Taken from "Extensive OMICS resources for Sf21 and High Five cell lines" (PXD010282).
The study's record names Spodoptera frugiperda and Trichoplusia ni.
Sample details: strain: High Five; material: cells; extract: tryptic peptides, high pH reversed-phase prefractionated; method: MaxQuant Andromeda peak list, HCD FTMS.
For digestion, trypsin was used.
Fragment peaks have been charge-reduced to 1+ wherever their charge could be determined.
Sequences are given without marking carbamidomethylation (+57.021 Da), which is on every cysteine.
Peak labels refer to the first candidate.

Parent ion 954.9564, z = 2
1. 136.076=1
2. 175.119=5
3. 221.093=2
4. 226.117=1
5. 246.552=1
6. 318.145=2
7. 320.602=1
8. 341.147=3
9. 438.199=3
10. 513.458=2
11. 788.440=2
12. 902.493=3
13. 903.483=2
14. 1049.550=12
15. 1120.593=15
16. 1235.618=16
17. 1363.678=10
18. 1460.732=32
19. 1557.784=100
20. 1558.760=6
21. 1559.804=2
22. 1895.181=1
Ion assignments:
1557.784	y13
1460.732	y12
1235.618	y10
1120.593	y9
1049.550	y8
1363.678	y11
175.119	y1
341.147	internal-PQD
438.199	internal-PPQD
902.493	y7
221.093	b2
788.440	y6
226.117	internal-PQ
136.076	imm. Y
Top candidate: YGMPPQDAFNSQWLVR
Confidence in the match: confident
Chemical formula: C87H125N23O24S
Precursor mass error: -0.3 ppm
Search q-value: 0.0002
Order not fixed by the main ion series: Y1-G2, S11-V15